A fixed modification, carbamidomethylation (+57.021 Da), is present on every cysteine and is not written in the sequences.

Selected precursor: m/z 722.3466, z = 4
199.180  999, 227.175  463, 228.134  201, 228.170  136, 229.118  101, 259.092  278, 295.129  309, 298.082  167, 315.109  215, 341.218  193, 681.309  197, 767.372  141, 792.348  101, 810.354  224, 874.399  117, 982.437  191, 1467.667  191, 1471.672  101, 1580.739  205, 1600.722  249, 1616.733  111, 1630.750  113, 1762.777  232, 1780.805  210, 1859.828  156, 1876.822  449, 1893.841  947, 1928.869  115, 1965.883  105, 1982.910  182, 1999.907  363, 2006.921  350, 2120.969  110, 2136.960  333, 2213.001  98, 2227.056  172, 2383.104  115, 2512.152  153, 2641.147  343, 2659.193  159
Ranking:
#1 VKATAGDTH[+15.9949]LGGEDFDNRLVNHFVEE - speculative
#2 VKATAGDTHLGGEDFDNRLVNH[+15.9949]FVEE - speculative
Positional isomers that this scan does not fully resolve.
Observed mass: 2885.357 Da
Assignments (first sequence): 1876.822 [y16], 2641.147 [y24-H2O], 259.092 [y2-H2O], 1762.777 [y14], 228.134 [internal LGG], 2227.056 [b21], 2659.193 [y24], 1859.828 [y16-NH3], 228.170 [b2], 1630.750 [b16], 1616.733 [y13-NH3]

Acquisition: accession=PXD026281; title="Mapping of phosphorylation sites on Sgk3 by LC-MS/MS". The origin of the sample is Homo sapiens. Sample details: strain: HEK 293T cells (expression host); material: purified recombinant Sgk3 protein; extract: GluC digest. Enzyme: Glu-C. Spectrometer: Q Exactive. Where isotope peaks gave a fragment's charge, it was converted to its singly charged m/z.